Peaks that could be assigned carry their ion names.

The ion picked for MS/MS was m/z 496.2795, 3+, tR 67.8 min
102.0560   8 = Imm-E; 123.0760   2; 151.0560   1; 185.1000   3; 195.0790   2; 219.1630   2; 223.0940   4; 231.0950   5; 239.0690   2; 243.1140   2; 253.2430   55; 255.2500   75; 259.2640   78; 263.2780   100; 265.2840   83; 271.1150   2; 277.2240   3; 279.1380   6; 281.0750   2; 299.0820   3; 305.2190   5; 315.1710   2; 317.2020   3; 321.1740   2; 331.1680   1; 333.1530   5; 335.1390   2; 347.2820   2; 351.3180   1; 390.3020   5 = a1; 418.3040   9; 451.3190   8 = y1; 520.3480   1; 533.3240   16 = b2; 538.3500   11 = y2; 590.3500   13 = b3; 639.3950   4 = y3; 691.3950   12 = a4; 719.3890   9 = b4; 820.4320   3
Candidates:
1) [+304.2071]-LDGEETSK[+304.2071] (90%)
Elemental formula: C51[13C]14H109N11[15N]4O23
Matched intensity: 16%
Backbone bonds with an ion: 6 of 7
Measured neutral mass: 1485.817 Da
Order not fixed by the main ion series: L1-D2

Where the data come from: Material from Cricetulus griseus was analysed. Sample details: run type: fraction series; strain: CHO-K1 GS; material: cells; extract: tryptic peptides, high pH reversed-phase fraction; fraction: fraction 1. Digestion: trypsin. Spectra were acquired on timsTOF Pro.